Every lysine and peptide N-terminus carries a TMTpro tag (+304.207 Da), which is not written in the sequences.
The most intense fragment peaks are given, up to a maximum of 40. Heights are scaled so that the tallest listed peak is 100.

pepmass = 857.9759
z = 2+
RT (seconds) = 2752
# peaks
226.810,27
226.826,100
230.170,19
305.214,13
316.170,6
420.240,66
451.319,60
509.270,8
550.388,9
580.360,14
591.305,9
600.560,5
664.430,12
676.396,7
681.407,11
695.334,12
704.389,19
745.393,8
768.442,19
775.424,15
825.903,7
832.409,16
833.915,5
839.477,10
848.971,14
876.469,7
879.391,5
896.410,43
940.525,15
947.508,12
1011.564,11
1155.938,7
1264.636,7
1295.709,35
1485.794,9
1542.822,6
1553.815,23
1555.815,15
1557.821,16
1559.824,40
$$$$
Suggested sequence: N(+0.98)GNLATASTEK
Estimated probability: 99%
Modified residues: deamidation on N1; Chemical formula: C60[13C]14H125N15[15N]4O26; Cleavages seen: 9 of 10; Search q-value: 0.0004; Precursor neutral mass: 1713.937 Da; Order not fixed by the main ion series: G2-N3
Marked peaks:
| m/z | ion |
|---|---|
| 451.319 | y1 |
| 580.360 | y2 |
| 681.407 | y3 |
| 768.442 | y4 |
| 839.477 | y5 |
| 940.525 | y6 |
| 1011.564 | y7 |
| 1295.709 | y10 |
| 420.240 | b1 |
| 591.305 | b3 |
| 704.389 | b4 |
| 775.424 | b5 |
| 876.469 | b6 |
| 947.508 | b7 |
| 1264.636 | b10 |
| 676.396 | a4 |
| 848.971 | prec-H2O++ |
| 305.214 | whole tag |

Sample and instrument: The digesting enzyme was trypsin. Acquisition instrument: Orbitrap Fusion Lumos.